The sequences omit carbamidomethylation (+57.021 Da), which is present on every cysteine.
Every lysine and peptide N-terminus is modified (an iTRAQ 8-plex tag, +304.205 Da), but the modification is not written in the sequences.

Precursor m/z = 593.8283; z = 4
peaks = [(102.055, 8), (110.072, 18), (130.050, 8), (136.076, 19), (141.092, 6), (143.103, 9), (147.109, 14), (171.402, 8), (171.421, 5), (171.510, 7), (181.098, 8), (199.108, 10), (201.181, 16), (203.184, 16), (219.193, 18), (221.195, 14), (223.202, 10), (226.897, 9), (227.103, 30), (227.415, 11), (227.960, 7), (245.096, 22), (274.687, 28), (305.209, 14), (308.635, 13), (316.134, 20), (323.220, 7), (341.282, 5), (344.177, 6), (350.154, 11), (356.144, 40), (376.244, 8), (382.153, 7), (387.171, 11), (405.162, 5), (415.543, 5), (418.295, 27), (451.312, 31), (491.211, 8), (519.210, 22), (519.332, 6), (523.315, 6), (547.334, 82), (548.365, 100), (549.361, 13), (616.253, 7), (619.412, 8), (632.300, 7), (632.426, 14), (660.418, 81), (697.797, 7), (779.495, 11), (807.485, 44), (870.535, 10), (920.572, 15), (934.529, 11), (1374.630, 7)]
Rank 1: LELFLPEEYPM(ox)AAPK - very strong, 99%
Modified residues: oxidation on M11
Precursor mass error: -5.0 ppm
Intensity explained: 56%
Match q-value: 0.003
Order taken from the database: P6-Y9, P10-A12
Explained peaks: 102.055 Imm-E | 136.076 Imm-Y | 274.687 y2²⁺ | 305.209 tag ion | 356.144 int. PEE | 418.295 b1 | 451.312 y1 | 519.332 a2 | 547.334 b2 | 548.365 y2 | 616.253 int. PEEYP | 619.412 y3 | 632.426 a3 | 660.418 b3 | 779.495 a4 | 807.485 b4 | 920.572 b5 | 934.529 y6

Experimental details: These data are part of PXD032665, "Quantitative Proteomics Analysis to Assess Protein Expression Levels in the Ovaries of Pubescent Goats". The specimen is from Capra hircus. Sample conditions: strain: Anhui white goat; material: ovary; itraq mix: prepubertal and pubertal ovaries. The proteins were cleaved with trypsin. Acquisition was done on Q Exactive HF.